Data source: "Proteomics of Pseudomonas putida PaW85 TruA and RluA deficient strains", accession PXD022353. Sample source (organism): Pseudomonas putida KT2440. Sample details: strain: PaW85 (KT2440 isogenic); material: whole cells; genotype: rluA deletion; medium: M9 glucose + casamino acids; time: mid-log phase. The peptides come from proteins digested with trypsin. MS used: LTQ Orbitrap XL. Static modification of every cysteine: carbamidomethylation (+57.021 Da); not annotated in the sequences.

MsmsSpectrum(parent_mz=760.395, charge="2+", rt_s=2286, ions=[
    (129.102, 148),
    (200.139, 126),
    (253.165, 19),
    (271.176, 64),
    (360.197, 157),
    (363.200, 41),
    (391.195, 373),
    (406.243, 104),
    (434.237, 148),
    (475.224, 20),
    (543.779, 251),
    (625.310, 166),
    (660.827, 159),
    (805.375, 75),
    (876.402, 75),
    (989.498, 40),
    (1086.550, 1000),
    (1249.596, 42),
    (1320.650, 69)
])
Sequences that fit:
  AKAYPLASKDDQGR 99%
PTMs: none
Formula: C65H106N20O22
Share of listed intensity explained: 79%
Protein: Inosine-5'-monophosphate dehydrogenase (guaB, Q88P22)
Position in protein: 203-216
Neutral mass: 1518.775 Da
Stretches of unproven order: A1-K2, L6-A7, S8-D10, Q12-R14
Peak annotations: 200.139 b2; 253.165 b3-H2O; 271.176 b3; 360.197 y3; 363.200 int KAY; 406.243 a4; 434.237 b4; 475.224 y4; 543.779 y10^2; 625.310 y11^2; 660.827 y12^2; 805.375 y7; 989.498 y9; 1086.550 y10; 1320.650 y12